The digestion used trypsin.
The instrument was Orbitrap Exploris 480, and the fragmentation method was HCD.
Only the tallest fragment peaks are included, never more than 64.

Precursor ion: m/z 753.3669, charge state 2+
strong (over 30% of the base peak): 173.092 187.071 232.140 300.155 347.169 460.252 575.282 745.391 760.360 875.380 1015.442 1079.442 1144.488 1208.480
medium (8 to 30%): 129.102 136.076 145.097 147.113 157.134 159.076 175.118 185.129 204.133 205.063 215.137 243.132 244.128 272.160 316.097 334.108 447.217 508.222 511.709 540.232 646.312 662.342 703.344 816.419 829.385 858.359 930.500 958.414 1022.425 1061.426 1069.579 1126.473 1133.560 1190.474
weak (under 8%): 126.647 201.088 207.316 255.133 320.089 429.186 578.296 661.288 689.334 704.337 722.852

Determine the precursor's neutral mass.
1504.719 Da. Working: subtract the proton mass 1.00728 from the m/z, then multiply by 2.

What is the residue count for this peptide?
It contains 15 residues.

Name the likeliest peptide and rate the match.
TAAEGM(+15.99)LAVAQNEGK
Estimated probability: 99%
Close rivals: none in contention

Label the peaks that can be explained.
129.102: y1-H2O | 145.097: a2 | 147.113: y1 | 173.092: b2 | 204.133: y2 | 244.128: b3 | 447.217: y4 | 575.282: y5 | 646.312: y6 | 745.391: y7 | 816.419: y8 | 1133.560: y11

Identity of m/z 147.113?
m/z 147.113, ion y1, the last residue (K), charge 1+.

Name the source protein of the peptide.
Elongation factor Ts, mitochondrial (EFTS, Q5XF75), residues 125 to 139.

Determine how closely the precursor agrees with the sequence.
The theoretical m/z is 753.3669, which gives an error of +0.1 ppm.

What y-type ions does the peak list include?
y1, y2, y4, y5, y6, y7, y8 and y11.